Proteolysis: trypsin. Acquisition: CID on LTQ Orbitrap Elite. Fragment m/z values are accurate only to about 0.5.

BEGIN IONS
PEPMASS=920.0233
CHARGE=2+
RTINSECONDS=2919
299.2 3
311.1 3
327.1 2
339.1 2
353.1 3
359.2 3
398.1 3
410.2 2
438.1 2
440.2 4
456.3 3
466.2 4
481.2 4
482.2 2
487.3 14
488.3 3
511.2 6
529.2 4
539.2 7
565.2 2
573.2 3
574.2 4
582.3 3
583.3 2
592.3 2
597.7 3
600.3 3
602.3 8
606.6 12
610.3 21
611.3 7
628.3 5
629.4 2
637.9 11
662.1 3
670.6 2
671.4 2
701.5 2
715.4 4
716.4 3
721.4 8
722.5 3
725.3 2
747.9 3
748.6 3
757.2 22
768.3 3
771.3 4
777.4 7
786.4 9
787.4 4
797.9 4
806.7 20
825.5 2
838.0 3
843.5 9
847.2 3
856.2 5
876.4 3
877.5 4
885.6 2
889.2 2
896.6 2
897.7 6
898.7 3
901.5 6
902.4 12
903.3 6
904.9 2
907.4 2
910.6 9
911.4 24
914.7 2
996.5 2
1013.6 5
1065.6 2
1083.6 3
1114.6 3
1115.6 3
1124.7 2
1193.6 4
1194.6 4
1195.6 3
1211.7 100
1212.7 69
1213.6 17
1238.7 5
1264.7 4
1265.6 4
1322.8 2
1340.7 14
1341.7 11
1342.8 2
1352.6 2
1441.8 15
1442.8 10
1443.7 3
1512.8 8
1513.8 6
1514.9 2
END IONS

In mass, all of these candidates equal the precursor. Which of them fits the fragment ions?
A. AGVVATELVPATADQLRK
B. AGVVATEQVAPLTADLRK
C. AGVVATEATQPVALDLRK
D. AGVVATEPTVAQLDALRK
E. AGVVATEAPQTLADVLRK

Select D (AGVVATEPTVAQLDALRK). Matched b and y ions per candidate: 15 for A, 16 for B, 18 for C, 25 for D and 15 for E.

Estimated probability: 0.99
Matched peaks: 1211.7 y11, 1212.7 y11 isotope, 757.2 y14 2+, 610.3 b7-H2O, 806.7 y15 2+, 1441.8 y13, 1340.7 y12, 487.3 y4, 606.6 y11 2+, 1341.7 y12 isotope, 1442.8 y13 isotope, 843.5 y7, 602.3 y5, 1512.8 y14, 721.4 y13 2+, 1513.8 y14 isotope, 628.3 b7, 1013.6 y9, 1194.6 y11-NH3, 715.4 y6, 1193.6 y11-H2O, 481.2 b6-H2O, 398.1 b5, 1114.6 y10, 600.3 a7, 299.2 a4, 1195.6 y11-NH3 isotope, 488.3 y4 isotope, 896.6 y8-H2O, 1352.6 b14, 825.5 y7-H2O, 725.3 b8, 327.1 b4, 629.4 b7 isotope, 1124.7 b12, 907.4 b10-H2O